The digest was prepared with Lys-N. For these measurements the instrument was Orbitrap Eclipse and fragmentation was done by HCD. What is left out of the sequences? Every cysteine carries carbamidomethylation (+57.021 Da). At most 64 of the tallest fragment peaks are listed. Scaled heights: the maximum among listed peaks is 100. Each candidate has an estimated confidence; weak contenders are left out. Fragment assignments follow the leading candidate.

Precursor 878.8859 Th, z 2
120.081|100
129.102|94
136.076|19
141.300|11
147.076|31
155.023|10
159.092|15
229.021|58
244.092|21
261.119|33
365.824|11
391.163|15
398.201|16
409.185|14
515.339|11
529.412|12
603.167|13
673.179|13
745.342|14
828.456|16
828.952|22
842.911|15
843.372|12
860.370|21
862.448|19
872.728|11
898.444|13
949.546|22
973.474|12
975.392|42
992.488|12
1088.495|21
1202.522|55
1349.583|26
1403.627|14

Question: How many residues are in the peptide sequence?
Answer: The peptide has 15 residues.

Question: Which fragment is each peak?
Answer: 147.08 [y1 +Q], 261.12 [y2 +N], 745.34 [b7], 860.37 [b8 +D], 975.39 [b9 +D], 1088.50 [b10 +L], 1202.52 [b11 +N], 1349.58 [b12 +F], 244.09 [y2-NH3], 391.16 [y3-NH3], 409.19 [int NFF], 120.08 [Imm-F]

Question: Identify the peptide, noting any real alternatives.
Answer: {"KDASDDLDDLNFFNQ": "confident"}

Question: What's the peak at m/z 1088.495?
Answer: m/z 1088.495, ion b10, the first 10 residues (KDASDDLDDL), charge 1+.

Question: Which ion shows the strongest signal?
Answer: The peak at m/z 120.081 is Imm-F: the immonium ion of phenylalanine.

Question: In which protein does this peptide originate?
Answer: Eukaryotic translation initiation factor 2 subunit 2 (EIF2S2, P20042), residues 64 to 78.

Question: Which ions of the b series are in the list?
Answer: b7, b8, b9, b10, b11 and b12.